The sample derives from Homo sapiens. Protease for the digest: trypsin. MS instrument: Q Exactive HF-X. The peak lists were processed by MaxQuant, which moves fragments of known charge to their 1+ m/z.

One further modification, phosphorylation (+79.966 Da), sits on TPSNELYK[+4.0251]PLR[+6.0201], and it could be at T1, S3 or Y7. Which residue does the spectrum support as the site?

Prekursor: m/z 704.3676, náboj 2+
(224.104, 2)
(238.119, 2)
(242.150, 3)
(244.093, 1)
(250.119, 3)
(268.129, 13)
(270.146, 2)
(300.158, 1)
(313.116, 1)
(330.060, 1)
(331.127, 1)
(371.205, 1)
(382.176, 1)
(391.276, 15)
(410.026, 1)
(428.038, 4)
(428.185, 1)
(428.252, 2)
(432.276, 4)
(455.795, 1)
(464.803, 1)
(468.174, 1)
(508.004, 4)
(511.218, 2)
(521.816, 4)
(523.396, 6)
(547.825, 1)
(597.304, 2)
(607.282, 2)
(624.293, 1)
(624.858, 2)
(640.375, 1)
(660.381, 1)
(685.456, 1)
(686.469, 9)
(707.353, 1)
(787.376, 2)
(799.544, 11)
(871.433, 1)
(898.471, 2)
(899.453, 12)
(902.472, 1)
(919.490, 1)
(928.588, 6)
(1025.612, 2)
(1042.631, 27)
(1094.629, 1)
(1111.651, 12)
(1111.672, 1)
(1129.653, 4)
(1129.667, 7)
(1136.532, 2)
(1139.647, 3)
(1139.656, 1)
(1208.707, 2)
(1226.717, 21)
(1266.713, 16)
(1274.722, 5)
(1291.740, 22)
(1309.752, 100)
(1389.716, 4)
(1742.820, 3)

The location is T1: T[+79.9663]PSNELYK[+4.0251]PLR[+6.0201]. Supporting ion data: y9 at 1129.667 and y10 at 1226.717. Fit: T1, not S3. The fragment evidence, y6 at 799.544, y8 at 1042.631 and y10 at 1226.717, agrees with T1 but not with Y7.

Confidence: high, 98%
Identified fragments:
391.28: y3 +PLR[+6.0201]
523.40: y4 +K[+4.0251]
686.47: y5 +Y
799.54: y6 +L
928.59: y7 +E
464.80: y7^2
1042.63: y8 +N
521.82: y8^2
1129.67: y9 +S
1226.72: y10 +P
455.80: y7-H2O^2
1025.61: y8-NH3
1111.65: y9-H2O
1208.71: y10-H2O
268.13: b3-H3PO4
382.18: b4-H3PO4
511.22: b5-H3PO4
624.29: b6-H3PO4
919.49: b8-H3PO4
244.09: int NE
313.12: int SNE-H2O
331.13: int SNE
428.19: int PSNE